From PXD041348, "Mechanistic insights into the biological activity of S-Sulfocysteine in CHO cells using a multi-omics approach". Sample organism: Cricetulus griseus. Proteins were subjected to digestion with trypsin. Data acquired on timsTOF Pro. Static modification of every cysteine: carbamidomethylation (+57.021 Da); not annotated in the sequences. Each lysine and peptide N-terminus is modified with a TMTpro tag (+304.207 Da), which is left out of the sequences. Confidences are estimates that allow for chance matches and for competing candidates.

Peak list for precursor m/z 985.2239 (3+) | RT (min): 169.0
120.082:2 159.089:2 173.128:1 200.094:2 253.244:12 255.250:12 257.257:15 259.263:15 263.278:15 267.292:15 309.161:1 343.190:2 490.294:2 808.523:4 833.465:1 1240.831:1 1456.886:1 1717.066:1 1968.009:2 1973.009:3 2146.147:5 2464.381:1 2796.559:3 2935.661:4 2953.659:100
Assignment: ANPGFSMLDFLSEKPFIK
Reliability: 0.90
PTMs: only the fixed ones; Intensity explained: 53%; Bond coverage: 5 of 17; Protein: Adipocyte plasma membrane-associated protein (Apmap, G3H6Z8); Species: Cricetulus griseus; Neutral mass: 2952.650 Da
Fragment matches:
120.082 2 immonium F
159.089 2 unassigned
173.128 1 unassigned
200.094 2 unassigned
253.244 12 unassigned
255.250 12 unassigned
257.257 15 unassigned
259.263 15 unassigned
263.278 15 unassigned
267.292 15 unassigned
309.161 1 unassigned
343.190 2 unassigned
490.294 2 b2
808.523 4 y4
833.465 1 unassigned
1240.831 1 y5
1456.886 1 y7
1717.066 1 y9
1968.009 2 unassigned
1973.009 3 unassigned
2146.147 5 b14
2464.381 1 y16
2796.559 3 unassigned
2935.661 4 unassigned
2953.659 100 p